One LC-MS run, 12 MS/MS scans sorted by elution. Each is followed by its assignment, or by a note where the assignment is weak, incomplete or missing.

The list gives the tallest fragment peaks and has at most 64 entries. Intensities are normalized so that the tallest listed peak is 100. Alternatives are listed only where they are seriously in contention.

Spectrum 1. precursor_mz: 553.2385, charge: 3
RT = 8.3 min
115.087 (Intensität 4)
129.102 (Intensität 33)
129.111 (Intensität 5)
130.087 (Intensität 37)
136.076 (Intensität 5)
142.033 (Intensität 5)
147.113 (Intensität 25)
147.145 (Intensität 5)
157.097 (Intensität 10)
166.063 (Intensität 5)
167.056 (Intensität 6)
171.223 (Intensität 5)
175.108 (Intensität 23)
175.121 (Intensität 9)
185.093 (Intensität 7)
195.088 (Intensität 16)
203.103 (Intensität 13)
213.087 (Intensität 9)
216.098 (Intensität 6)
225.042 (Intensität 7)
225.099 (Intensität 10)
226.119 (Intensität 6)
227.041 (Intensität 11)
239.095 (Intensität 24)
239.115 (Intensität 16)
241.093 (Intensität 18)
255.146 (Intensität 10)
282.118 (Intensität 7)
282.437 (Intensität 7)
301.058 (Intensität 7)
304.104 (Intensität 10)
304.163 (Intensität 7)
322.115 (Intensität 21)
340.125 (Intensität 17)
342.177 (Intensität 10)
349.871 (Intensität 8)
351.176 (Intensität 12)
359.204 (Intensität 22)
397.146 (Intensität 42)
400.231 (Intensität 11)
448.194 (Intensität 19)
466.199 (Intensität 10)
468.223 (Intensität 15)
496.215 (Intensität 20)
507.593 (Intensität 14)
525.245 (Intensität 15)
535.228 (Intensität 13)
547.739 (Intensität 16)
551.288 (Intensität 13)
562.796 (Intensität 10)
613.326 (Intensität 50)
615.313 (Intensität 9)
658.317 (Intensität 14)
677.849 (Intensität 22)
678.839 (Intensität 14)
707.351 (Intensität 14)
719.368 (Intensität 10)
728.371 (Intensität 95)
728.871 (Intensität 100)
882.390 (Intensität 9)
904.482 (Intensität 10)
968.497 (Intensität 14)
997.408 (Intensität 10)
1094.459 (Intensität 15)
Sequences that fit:
1) THSTHPDSEDSGPYK	favoured
Fragment ions:
115.087 (Intensität 4) n/a
129.102 (Intensität 33) y(1)-H2O
129.111 (Intensität 5) n/a
130.087 (Intensität 37) y(1)-NH3
136.076 (Intensität 5) immonium Y
142.033 (Intensität 5) n/a
147.113 (Intensität 25) y(1)
147.145 (Intensität 5) n/a
157.097 (Intensität 10) n/a
166.063 (Intensität 5) n/a
167.056 (Intensität 6) n/a
171.223 (Intensität 5) n/a
175.108 (Intensität 23) n/a
175.121 (Intensität 9) n/a
185.093 (Intensität 7) n/a
195.088 (Intensität 16) n/a
203.103 (Intensität 13) n/a
213.087 (Intensität 9) n/a
216.098 (Intensität 6) n/a
225.042 (Intensität 7) n/a
225.099 (Intensität 10) n/a
226.119 (Intensität 6) n/a
227.041 (Intensität 11) n/a
239.095 (Intensität 24) n/a
239.115 (Intensität 16) b(2)
241.093 (Intensität 18) n/a
255.146 (Intensität 10) n/a
282.118 (Intensität 7) n/a
282.437 (Intensität 7) n/a
301.058 (Intensität 7) n/a
304.104 (Intensität 10) n/a
304.163 (Intensität 7) n/a
322.115 (Intensität 21) n/a
340.125 (Intensität 17) n/a
342.177 (Intensität 10) n/a
349.871 (Intensität 8) n/a
351.176 (Intensität 12) n/a
359.204 (Intensität 22) n/a
397.146 (Intensität 42) n/a
400.231 (Intensität 11) n/a
448.194 (Intensität 19) n/a
466.199 (Intensität 10) n/a
468.223 (Intensität 15) n/a
496.215 (Intensität 20) n/a
507.593 (Intensität 14) n/a
525.245 (Intensität 15) n/a
535.228 (Intensität 13) n/a
547.739 (Intensität 16) y(10) 2+
551.288 (Intensität 13) y(5)
562.796 (Intensität 10) n/a
613.326 (Intensität 50) n/a
615.313 (Intensität 9) n/a
658.317 (Intensität 14) n/a
677.849 (Intensität 22) n/a
678.839 (Intensität 14) n/a
707.351 (Intensität 14) n/a
719.368 (Intensität 10) n/a
728.371 (Intensität 95) n/a
728.871 (Intensität 100) n/a
882.390 (Intensität 9) y(8)
904.482 (Intensität 10) n/a
968.497 (Intensität 14) n/a
997.408 (Intensität 10) y(9)
1094.459 (Intensität 15) y(10)

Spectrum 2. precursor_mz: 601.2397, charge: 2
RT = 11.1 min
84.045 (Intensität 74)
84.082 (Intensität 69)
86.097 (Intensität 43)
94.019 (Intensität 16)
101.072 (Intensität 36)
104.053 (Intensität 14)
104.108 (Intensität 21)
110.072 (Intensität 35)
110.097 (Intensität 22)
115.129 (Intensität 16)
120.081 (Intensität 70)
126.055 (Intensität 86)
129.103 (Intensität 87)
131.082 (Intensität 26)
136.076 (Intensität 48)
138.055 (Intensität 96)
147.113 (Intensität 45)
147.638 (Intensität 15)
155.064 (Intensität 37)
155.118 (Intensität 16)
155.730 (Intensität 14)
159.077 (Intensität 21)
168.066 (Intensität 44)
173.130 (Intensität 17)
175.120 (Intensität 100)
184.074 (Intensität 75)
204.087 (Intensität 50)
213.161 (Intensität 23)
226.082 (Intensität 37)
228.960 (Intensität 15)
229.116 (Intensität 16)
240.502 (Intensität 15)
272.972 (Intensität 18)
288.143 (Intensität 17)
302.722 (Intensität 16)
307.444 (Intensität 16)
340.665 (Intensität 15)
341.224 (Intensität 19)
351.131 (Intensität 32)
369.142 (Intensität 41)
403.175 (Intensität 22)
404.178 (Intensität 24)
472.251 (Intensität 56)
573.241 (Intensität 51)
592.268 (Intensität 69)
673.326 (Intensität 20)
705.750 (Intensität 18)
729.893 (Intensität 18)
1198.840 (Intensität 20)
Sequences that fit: unknown

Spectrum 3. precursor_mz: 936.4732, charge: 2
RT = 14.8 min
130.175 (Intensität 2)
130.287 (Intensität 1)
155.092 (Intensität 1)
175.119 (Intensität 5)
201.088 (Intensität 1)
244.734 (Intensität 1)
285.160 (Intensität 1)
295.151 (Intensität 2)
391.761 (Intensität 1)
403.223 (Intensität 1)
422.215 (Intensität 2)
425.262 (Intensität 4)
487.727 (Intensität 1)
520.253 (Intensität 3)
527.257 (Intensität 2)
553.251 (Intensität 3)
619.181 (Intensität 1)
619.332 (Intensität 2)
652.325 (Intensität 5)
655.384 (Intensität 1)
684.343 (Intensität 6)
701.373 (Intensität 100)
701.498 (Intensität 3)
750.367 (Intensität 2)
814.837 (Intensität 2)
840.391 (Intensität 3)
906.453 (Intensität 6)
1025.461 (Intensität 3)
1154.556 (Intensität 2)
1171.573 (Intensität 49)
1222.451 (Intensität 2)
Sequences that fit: no peptide assigned

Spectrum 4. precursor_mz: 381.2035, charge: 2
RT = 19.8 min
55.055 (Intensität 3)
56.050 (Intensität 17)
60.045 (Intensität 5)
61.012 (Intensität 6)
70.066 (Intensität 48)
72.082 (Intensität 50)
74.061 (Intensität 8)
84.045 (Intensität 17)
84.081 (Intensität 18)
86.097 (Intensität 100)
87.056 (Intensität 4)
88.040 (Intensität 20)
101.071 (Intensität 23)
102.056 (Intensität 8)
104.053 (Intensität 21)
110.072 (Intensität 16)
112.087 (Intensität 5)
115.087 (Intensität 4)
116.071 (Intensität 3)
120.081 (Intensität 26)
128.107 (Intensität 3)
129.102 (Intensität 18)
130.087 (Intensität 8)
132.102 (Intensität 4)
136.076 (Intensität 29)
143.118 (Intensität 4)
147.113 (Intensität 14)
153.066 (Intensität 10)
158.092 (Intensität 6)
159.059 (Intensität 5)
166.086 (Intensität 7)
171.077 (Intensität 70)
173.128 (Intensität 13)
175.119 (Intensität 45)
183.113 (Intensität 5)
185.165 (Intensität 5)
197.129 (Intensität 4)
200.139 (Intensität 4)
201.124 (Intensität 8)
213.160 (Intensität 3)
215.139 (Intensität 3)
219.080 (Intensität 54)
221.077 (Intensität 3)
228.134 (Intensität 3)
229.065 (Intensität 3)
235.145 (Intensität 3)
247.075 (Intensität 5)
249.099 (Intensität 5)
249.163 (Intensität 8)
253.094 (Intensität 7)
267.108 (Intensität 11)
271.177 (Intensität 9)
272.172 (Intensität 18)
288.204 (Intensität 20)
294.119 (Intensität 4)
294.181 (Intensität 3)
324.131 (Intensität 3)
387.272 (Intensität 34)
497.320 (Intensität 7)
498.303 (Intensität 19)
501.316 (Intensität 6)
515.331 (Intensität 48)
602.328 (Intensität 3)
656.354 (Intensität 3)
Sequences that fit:
1) (ac)-M(ox)GGAVIR	uncertain
Fragment ions:
55.055 (Intensität 3) n/a
56.050 (Intensität 17) n/a
60.045 (Intensität 5) n/a
61.012 (Intensität 6) n/a
70.066 (Intensität 48) n/a
72.082 (Intensität 50) immonium V
74.061 (Intensität 8) n/a
84.045 (Intensität 17) n/a
84.081 (Intensität 18) n/a
86.097 (Intensität 100) immonium L/I
87.056 (Intensität 4) n/a
88.040 (Intensität 20) n/a
101.071 (Intensität 23) n/a
102.056 (Intensität 8) n/a
104.053 (Intensität 21) immonium M
110.072 (Intensität 16) n/a
112.087 (Intensität 5) immonium R-NH3
115.087 (Intensität 4) n/a
116.071 (Intensität 3) n/a
120.081 (Intensität 26) n/a
128.107 (Intensität 3) n/a
129.102 (Intensität 18) n/a
130.087 (Intensität 8) n/a
132.102 (Intensität 4) n/a
136.076 (Intensität 29) n/a
143.118 (Intensität 4) n/a
147.113 (Intensität 14) n/a
153.066 (Intensität 10) n/a
158.092 (Intensität 6) y(1)-NH3
159.059 (Intensität 5) n/a
166.086 (Intensität 7) n/a
171.077 (Intensität 70) n/a
173.128 (Intensität 13) n/a
175.119 (Intensität 45) y(1)
183.113 (Intensität 5) n/a
185.165 (Intensität 5) internal VI-CO
197.129 (Intensität 4) n/a
200.139 (Intensität 4) n/a
201.124 (Intensität 8) n/a
213.160 (Intensität 3) internal VI
215.139 (Intensität 3) n/a
219.080 (Intensität 54) a(2)
221.077 (Intensität 3) n/a
228.134 (Intensität 3) internal GAV
229.065 (Intensität 3) b(2)-H2O
235.145 (Intensität 3) n/a
247.075 (Intensität 5) b(2)
249.099 (Intensität 5) n/a
249.163 (Intensität 8) n/a
253.094 (Intensität 7) n/a
267.108 (Intensität 11) n/a
271.177 (Intensität 9) y(2)-NH3
272.172 (Intensität 18) n/a
288.204 (Intensität 20) y(2)
294.119 (Intensität 4) n/a
294.181 (Intensität 3) n/a
324.131 (Intensität 3) n/a
387.272 (Intensität 34) y(3)
497.320 (Intensität 7) n/a
498.303 (Intensität 19) y(5)-NH3
501.316 (Intensität 6) n/a
515.331 (Intensität 48) y(5)
602.328 (Intensität 3) n/a
656.354 (Intensität 3) n/a

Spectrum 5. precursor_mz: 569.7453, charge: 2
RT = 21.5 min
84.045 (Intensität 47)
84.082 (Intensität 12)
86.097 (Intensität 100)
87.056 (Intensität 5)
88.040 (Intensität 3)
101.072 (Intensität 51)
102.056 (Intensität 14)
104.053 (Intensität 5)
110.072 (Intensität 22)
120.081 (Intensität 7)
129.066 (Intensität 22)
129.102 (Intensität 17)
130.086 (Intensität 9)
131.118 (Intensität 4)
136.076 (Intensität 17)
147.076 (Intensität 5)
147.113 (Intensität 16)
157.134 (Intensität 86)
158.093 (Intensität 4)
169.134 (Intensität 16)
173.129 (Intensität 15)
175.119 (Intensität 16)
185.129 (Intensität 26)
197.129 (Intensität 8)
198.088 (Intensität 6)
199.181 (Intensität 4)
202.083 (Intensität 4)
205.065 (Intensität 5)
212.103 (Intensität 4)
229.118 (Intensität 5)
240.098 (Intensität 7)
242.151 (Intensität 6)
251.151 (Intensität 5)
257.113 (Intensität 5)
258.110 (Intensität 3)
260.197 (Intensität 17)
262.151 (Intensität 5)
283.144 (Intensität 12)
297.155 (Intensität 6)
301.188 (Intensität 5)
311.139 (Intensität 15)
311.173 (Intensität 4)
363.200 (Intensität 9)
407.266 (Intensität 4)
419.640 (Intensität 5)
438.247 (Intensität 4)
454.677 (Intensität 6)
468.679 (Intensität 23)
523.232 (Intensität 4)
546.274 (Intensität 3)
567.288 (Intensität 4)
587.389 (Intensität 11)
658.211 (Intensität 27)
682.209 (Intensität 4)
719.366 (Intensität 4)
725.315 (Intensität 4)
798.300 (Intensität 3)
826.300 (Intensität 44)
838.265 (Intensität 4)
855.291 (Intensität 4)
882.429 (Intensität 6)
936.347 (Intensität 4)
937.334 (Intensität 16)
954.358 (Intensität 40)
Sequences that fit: unknown

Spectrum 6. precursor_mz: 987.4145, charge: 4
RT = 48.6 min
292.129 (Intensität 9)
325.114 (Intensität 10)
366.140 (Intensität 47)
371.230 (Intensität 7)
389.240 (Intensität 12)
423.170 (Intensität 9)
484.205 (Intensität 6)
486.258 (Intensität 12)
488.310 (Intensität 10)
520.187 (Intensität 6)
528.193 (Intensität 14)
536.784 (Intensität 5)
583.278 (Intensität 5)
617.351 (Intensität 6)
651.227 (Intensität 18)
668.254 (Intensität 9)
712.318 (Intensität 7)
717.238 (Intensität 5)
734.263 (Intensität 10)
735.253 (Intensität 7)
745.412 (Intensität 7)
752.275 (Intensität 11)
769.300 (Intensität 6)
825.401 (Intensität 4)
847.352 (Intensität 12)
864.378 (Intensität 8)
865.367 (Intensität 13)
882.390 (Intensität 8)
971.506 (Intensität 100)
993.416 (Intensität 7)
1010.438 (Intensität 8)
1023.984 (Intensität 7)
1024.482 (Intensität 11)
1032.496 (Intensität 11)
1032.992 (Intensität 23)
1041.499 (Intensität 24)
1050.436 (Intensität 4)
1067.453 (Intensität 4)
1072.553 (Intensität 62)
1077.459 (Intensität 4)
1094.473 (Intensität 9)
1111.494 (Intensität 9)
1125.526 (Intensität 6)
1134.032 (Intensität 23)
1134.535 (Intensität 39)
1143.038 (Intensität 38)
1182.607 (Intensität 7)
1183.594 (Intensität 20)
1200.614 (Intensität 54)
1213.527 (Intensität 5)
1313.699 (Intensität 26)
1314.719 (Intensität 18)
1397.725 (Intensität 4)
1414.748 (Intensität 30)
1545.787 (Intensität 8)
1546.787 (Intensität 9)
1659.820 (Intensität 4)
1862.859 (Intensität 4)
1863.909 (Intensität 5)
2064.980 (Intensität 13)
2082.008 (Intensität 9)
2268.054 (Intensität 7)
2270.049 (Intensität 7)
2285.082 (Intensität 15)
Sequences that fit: none found

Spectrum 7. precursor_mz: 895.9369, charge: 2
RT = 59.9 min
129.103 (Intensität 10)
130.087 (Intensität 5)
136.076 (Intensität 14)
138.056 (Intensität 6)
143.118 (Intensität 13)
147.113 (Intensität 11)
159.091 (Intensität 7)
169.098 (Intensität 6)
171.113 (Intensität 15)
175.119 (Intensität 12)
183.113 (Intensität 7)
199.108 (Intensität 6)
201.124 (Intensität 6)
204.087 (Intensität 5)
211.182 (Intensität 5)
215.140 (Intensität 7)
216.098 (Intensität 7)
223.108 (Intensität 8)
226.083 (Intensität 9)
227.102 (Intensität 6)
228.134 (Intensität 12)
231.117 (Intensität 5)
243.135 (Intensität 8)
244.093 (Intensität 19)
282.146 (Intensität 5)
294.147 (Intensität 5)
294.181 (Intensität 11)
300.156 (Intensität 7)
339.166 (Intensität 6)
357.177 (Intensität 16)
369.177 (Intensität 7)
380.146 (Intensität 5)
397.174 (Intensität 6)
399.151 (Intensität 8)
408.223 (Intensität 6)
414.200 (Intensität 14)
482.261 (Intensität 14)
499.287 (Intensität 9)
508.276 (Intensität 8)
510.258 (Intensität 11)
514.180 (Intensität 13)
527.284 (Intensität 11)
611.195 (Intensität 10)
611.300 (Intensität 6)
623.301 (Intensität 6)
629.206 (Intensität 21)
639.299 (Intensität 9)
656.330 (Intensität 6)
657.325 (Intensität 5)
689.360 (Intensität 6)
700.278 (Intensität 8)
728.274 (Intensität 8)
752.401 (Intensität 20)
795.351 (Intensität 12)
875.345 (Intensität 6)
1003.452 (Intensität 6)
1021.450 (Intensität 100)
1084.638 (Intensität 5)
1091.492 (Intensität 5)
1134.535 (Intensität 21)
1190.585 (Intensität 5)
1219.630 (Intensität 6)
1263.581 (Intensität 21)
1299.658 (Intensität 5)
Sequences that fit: unidentified

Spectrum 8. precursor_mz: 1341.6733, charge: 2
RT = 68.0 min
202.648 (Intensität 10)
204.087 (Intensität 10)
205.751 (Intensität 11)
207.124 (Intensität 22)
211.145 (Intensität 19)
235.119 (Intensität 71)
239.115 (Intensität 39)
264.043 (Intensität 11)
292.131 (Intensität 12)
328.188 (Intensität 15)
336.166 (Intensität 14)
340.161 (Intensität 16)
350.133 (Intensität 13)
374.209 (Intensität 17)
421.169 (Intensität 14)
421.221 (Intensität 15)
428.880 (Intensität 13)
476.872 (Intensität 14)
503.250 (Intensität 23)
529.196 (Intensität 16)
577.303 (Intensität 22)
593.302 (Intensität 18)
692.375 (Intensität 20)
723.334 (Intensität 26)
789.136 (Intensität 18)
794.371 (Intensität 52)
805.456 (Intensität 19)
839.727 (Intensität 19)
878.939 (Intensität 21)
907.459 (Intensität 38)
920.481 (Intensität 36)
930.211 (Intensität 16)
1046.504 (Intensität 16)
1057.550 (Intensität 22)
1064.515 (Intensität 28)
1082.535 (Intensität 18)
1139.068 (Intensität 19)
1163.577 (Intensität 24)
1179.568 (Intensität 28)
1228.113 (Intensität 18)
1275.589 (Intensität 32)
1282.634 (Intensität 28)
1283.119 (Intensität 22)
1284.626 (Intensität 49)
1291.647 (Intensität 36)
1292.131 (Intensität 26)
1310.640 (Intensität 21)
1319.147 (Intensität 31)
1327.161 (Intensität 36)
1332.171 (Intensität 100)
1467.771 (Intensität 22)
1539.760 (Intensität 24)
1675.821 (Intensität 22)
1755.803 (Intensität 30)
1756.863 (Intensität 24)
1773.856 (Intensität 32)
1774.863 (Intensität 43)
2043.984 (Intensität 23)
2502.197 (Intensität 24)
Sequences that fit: no peptide assigned

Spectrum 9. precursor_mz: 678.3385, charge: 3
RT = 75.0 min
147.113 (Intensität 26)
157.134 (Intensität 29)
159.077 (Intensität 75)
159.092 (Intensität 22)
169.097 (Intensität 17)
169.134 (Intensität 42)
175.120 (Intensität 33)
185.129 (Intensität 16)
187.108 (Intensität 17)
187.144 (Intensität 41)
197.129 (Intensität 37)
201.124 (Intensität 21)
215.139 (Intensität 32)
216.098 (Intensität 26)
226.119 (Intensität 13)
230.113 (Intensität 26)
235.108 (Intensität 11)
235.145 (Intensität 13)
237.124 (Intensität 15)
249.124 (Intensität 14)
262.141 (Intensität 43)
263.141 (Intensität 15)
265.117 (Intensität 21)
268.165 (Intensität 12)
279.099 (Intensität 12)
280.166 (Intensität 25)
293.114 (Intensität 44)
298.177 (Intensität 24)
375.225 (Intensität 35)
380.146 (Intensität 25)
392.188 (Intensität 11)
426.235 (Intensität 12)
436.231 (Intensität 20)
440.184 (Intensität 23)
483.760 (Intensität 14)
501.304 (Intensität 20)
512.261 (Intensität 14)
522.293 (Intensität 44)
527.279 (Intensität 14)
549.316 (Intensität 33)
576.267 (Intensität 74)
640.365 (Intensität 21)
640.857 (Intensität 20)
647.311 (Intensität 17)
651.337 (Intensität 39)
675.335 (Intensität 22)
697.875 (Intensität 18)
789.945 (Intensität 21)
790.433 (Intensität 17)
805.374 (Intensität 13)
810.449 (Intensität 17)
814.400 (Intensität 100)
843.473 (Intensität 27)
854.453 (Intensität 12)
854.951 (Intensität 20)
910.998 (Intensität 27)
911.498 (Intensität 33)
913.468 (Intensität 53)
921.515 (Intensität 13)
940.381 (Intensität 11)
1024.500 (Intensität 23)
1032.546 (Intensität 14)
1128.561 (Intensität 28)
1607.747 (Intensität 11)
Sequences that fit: none found

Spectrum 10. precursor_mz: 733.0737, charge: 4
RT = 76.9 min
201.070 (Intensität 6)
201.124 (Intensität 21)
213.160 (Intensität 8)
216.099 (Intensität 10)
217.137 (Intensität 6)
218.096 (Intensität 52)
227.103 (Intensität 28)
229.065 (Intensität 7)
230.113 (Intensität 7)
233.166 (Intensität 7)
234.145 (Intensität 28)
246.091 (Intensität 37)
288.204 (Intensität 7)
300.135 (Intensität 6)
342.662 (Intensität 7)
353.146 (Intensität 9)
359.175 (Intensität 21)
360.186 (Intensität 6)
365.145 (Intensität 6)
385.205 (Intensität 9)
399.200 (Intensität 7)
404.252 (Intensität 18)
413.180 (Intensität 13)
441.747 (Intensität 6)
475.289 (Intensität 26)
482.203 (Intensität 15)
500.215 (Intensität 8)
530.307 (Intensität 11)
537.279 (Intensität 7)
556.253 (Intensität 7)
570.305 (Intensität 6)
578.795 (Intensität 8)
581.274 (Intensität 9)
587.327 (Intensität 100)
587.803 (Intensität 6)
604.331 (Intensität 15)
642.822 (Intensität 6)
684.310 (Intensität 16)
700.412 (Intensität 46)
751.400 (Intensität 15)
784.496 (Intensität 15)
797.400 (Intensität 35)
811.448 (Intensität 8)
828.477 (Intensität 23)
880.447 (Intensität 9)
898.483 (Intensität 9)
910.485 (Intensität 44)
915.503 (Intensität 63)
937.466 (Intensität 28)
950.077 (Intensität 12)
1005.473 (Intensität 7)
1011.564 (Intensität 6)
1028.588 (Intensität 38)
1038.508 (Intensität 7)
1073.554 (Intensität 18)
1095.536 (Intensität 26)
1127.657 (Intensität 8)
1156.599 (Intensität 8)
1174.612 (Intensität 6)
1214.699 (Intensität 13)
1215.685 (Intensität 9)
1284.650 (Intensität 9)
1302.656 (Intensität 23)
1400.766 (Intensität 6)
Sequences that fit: unidentified
Seems to contain ions of: M(ox)SALHQIIYTQPEWSVLSQIGNQLR/4 at m/z 732.89, with y(2) 288.204, y(4) 530.307, b(5) 556.253, y(5) 587.327, b(6) 684.310, y(6) 700.412, b(7) 797.400, b(8) 910.485, y(8) 915.503, y(9) 1028.588, y(10) 1127.657, b(11) 1302.656, y(12) 1400.766

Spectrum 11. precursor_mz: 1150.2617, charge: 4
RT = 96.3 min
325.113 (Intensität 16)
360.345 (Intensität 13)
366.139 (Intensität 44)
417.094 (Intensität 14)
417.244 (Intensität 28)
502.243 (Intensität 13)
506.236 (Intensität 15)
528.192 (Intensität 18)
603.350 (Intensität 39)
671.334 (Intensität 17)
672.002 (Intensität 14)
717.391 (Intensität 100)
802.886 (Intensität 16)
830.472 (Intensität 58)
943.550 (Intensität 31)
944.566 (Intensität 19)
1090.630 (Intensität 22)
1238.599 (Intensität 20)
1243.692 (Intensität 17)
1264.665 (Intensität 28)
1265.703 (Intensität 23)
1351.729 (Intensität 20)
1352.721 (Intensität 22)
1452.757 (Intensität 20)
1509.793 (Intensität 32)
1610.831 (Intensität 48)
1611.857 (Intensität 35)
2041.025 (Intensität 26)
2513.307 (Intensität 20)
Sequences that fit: not identified

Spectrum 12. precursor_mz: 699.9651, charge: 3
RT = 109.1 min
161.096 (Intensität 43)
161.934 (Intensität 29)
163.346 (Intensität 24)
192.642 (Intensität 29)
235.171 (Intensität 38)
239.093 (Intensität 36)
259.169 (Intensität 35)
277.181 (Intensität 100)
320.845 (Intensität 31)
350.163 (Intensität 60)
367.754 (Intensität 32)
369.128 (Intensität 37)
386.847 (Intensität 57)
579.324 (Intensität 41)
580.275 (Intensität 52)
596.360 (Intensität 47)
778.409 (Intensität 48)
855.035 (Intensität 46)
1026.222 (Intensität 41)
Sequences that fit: no reliable match

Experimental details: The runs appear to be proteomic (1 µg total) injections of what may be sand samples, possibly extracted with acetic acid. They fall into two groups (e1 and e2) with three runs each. Proteins were subjected to digestion with trypsin. The spectra were recorded with HCD fragmentation.